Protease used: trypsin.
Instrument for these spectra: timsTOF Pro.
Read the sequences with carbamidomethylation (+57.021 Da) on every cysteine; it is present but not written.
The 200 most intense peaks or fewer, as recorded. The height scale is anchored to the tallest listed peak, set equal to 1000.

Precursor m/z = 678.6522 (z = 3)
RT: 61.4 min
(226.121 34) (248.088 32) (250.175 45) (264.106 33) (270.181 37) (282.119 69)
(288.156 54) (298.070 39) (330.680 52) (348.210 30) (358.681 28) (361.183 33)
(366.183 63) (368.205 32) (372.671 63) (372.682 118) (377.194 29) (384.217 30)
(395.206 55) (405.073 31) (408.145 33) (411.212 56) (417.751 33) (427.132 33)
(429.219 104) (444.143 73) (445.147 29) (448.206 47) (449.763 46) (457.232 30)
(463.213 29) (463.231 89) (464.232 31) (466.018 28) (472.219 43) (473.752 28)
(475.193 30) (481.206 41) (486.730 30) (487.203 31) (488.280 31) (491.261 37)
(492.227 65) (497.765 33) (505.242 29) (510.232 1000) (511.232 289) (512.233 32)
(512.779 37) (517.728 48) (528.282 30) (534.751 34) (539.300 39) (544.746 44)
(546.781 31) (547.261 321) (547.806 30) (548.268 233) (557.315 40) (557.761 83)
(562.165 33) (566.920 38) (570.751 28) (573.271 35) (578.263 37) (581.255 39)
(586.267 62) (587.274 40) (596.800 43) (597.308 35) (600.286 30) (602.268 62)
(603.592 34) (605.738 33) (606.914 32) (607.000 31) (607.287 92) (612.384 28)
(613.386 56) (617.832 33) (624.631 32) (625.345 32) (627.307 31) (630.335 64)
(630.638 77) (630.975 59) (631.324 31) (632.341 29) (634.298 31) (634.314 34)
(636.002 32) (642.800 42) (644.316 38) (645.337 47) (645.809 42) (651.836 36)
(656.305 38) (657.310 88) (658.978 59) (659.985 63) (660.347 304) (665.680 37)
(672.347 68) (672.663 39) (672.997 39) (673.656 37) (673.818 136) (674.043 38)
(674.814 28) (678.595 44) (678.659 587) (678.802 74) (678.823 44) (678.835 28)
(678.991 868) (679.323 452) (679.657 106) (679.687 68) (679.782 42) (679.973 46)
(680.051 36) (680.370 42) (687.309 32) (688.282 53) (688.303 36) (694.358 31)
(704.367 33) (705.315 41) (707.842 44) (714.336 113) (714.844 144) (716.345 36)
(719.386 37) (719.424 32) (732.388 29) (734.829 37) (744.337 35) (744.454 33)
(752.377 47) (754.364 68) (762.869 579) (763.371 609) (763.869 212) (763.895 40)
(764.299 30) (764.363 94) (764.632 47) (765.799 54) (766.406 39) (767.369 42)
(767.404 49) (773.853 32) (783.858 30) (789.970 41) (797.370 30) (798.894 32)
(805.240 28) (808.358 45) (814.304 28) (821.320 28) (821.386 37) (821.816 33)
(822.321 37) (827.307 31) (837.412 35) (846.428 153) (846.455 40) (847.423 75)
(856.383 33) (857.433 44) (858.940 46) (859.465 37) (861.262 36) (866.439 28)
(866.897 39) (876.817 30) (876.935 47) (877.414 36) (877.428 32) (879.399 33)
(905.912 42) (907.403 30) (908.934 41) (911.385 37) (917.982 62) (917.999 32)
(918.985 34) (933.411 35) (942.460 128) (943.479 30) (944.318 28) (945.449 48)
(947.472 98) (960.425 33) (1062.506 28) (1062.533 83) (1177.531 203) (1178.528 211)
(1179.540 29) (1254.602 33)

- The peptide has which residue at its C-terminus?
  Arginine, symbol R.

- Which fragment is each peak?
  b5 (510.232), y12 2+ 13C (763.371), p 3+ (678.659), y12 2+ (762.869), y4 (547.261), y5 (660.347), b5 13C (511.232), y4 13C (548.268), y12 2+ 13C2 (763.869), y9 13C (1178.528), y9 (1177.531), y6 (846.428), y11 2+ 13C (714.844), y11 2+ (714.336), b8 2+ (429.219), y7 (947.472), b6 (607.287), internal-HIDP (463.231), y15 3+ (630.638), b3 (282.119), y12-NH3 2+ (754.364), b5-H2O (492.227), b7 2+ (372.671), y15 3+ 13C (630.975), b4 (395.206), y5 2+ (330.680), y15 2+ (945.449), y14 2+ (876.935), b8 (857.433), y10 2+ (645.809), internal-HIDD (481.206), p-H2O 3+ 13C (672.997), p-H2O 3+ (672.663), a7 (716.345), b7 (744.337), b3-H2O (264.106), y3 (361.183), b5 13C2 (512.233), internal-HIDP 13C (464.232), b9 2+ (486.730), b4-H2O (377.194), y9 13C2 (1179.540), y8 (1062.506)

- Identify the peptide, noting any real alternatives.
  GSHIDPHIDDTWIWGER, almost certain